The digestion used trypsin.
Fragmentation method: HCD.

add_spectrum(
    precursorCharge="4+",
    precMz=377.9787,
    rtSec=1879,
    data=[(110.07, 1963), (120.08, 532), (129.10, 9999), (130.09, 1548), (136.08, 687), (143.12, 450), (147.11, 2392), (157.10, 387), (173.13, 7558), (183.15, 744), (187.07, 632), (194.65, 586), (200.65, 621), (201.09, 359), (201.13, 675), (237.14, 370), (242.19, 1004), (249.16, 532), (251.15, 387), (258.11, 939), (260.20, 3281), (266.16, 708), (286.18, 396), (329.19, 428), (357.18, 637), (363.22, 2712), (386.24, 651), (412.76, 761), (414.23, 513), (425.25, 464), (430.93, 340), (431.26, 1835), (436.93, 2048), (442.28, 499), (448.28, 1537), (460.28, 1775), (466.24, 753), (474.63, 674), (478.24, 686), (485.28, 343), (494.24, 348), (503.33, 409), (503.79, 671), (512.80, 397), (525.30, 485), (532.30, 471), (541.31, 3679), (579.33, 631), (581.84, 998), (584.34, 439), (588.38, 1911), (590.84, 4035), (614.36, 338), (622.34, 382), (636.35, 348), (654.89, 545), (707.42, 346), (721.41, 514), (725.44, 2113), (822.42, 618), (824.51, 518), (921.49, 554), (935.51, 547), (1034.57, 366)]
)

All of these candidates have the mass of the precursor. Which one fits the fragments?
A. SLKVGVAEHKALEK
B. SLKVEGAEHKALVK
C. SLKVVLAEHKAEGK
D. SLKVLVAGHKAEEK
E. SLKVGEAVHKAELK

E, which is SLKVGEAVHKAELK.

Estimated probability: 99%
Interpreted peaks: immonium H 110.07, y1-H2O 129.10, y1-NH3 130.09, y1 147.11, int VG 157.10, a2 173.13, int GE 187.07, int EA 201.09, b2 201.13, int VH 237.14, y2-H2O 242.19, int GEA 258.11, y2 260.20, int HK 266.16, y5-NH3^2 286.18, int KAE 329.19, int VGEA 357.18, y6^2 363.22, y7^2 412.76, y12^3 436.93, y8^2 448.28, y4 460.28, int HKAE 466.24, y13^3 474.63, y9-H2O^2 503.79, y9^2 512.80, y10-H2O^2 532.30, y10^2 541.31, y11-H2O^2 581.84, y5 588.38, y11^2 590.84, b6 614.36, y12^2 654.89, y6-H2O 707.42, y6 725.44, y7 824.51